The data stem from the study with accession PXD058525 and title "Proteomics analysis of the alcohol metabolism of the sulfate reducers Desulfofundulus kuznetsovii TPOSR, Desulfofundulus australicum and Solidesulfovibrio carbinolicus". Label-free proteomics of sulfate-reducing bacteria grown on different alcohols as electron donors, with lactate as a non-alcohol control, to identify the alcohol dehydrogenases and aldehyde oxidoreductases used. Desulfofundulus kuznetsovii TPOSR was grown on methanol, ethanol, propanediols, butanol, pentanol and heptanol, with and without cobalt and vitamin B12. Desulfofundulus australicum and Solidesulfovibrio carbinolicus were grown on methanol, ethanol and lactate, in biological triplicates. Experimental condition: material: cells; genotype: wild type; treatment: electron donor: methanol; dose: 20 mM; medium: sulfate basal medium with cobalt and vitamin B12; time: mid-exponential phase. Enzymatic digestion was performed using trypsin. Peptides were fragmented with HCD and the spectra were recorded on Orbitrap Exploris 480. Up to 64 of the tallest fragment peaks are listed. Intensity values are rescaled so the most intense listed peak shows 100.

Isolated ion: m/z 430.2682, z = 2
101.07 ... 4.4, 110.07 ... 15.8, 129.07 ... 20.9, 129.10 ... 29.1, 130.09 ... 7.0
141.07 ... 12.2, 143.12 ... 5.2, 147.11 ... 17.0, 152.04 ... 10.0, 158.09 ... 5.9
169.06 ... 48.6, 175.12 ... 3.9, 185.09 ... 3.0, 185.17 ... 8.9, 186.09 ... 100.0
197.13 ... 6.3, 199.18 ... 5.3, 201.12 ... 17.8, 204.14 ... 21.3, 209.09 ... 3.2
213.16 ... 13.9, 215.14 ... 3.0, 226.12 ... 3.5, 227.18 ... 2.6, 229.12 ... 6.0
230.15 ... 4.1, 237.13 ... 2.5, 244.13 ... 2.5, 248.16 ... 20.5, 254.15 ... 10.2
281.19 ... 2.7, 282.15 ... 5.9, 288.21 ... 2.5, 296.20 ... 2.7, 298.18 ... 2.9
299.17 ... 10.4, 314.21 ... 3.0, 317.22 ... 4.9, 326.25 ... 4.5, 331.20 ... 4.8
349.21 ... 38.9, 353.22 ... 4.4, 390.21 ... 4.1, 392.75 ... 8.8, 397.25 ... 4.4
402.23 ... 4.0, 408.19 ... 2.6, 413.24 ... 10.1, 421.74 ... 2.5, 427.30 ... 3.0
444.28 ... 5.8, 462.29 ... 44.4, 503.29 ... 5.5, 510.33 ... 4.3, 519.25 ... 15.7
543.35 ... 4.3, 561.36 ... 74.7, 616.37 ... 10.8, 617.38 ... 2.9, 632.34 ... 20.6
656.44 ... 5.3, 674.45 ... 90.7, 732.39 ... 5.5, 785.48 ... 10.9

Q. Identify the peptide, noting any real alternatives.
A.
1. GQIVLTTK - 0.99

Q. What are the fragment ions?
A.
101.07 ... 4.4 [Q immonium], 110.07 ... 15.8 [?], 129.07 ... 20.9 [?], 129.10 ... 29.1 [y_1-H2O], 130.09 ... 7.0 [y_1-NH3]
141.07 ... 12.2 [?], 143.12 ... 5.2 [?], 147.11 ... 17.0 [y_1], 152.04 ... 10.0 [?], 158.09 ... 5.9 [a_2]
169.06 ... 48.6 [b_2-NH3], 175.12 ... 3.9 [?], 185.09 ... 3.0 [?], 185.17 ... 8.9 [int(IV-CO)], 186.09 ... 100.0 [b_2]
197.13 ... 6.3 [int(LT-H2O)], 199.18 ... 5.3 [?], 201.12 ... 17.8 [?], 204.14 ... 21.3 [?], 209.09 ... 3.2 [?]
213.16 ... 13.9 [int(IV)], 215.14 ... 3.0 [int(LT)], 226.12 ... 3.5 [?], 227.18 ... 2.6 [?], 229.12 ... 6.0 [?]
230.15 ... 4.1 [y_2-H2O], 237.13 ... 2.5 [?], 244.13 ... 2.5 [?], 248.16 ... 20.5 [y_2], 254.15 ... 10.2 [?]
281.19 ... 2.7 [y_5^2], 282.15 ... 5.9 [b_3-NH3], 288.21 ... 2.5 [?], 296.20 ... 2.7 [?], 298.18 ... 2.9 [?]
299.17 ... 10.4 [b_3], 314.21 ... 3.0 [int(VLT)], 317.22 ... 4.9 [?], 326.25 ... 4.5 [int(IVL)], 331.20 ... 4.8 [y_3-H2O]
349.21 ... 38.9 [y_3], 353.22 ... 4.4 [?], 390.21 ... 4.1 [?], 392.75 ... 8.8 [y_7-H2O^2], 397.25 ... 4.4 [?]
402.23 ... 4.0 [?], 408.19 ... 2.6 [?], 413.24 ... 10.1 [?], 421.74 ... 2.5 [?], 427.30 ... 3.0 [?]
444.28 ... 5.8 [y_4-H2O], 462.29 ... 44.4 [y_4], 503.29 ... 5.5 [?], 510.33 ... 4.3 [?], 519.25 ... 15.7 [?]
543.35 ... 4.3 [y_5-H2O], 561.36 ... 74.7 [y_5], 616.37 ... 10.8 [?], 617.38 ... 2.9 [?], 632.34 ... 20.6 [?]
656.44 ... 5.3 [y_6-H2O], 674.45 ... 90.7 [y_6], 732.39 ... 5.5 [?], 785.48 ... 10.9 [y_7-NH3]

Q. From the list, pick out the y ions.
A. y1, y2, y3, y4, y5 and y6.

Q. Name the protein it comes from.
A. Aldo/keto reductase (C3Y92_12665, A0A4V0YQZ6, Solidesulfovibrio carbinolicus), residues 117 to 124.